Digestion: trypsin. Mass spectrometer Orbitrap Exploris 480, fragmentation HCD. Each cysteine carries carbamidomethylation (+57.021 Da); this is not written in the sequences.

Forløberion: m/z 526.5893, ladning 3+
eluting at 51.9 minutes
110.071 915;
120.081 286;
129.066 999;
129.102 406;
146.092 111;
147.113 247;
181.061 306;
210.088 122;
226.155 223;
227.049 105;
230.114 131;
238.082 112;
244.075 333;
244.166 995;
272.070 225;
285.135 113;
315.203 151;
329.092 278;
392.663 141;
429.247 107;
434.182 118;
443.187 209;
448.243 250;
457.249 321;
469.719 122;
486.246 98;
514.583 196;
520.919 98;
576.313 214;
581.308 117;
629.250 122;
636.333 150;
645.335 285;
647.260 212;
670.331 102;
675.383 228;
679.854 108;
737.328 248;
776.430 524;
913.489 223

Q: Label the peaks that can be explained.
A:
y1 147.113
y2 244.166
y3 315.203
y4 429.247
y5 576.313
y6 675.383
y7 776.430
y8 913.489
y8(2+) 457.249
y10(2+) 581.308
y12(2+) 645.335
y1-H2O 129.102
y2-H2O 226.155
y8-H2O(2+) 448.243
y12-H2O(2+) 636.333
b2-NH3 272.070
b3-NH3 329.092
b6-H2O 647.260
b7-H2O(2+) 392.663
b8-H2O(2+) 443.187
parent-NH3(3+) 520.919
GA internal 129.066
GAT internal 230.114
FH internal 285.135
Imm-H 110.071
Imm-F 120.081

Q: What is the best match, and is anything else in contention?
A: QCGATFHTVFNAPK
P(correct): 99%

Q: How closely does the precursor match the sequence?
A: Taking 526.5892 as the calculated m/z, the error equals +0.3 ppm.

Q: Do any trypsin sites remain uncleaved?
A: None were missed.

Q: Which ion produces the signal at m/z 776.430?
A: Peak at m/z 776.430, assigned y7: the last 7 residues (TVFNAPK), charge 1+.